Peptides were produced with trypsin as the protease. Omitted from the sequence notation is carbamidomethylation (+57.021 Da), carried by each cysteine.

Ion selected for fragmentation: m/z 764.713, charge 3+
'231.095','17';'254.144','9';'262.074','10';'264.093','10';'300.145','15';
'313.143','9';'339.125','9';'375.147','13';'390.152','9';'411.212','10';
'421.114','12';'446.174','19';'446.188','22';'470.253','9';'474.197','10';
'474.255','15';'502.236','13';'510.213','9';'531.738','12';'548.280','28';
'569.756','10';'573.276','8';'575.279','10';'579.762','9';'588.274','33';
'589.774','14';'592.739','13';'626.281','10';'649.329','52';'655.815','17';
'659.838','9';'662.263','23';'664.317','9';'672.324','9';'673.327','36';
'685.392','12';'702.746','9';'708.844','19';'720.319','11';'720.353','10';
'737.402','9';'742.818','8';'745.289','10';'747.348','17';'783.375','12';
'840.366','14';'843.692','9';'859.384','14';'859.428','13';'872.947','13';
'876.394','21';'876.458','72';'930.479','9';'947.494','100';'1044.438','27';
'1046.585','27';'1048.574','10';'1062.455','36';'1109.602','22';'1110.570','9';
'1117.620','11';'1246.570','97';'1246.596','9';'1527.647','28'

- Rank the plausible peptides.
  SGETADTTIADLAVALNTCQIK
Est. probability: 99%
Could also be: none

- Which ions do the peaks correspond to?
  548.280 y4, 649.329 y5, 876.458 y7, 947.494 y8, 474.255 y8^2, 1046.585 y9, 1117.620 y10, 375.147 b4, 446.188 b5, 662.263 b7, 876.394 b9, 1062.455 b11, 1246.570 b13, 859.428 y7-17, 930.479 y8-17, 745.289 b8-18, 1044.438 b11-18, 231.095 int. ET

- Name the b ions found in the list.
  b4, b5, b7, b9, b11 and b13.

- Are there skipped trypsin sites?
  No missed cleavages.

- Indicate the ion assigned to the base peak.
  Ion: y8. m/z: 947.494. Corresponds to the last 8 residues (ALNTCQIK), charge 1+.

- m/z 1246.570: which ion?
  The signal at m/z 1246.570 is annotated b13: the first 13 residues (SGETADTTIADLA), charge 1+.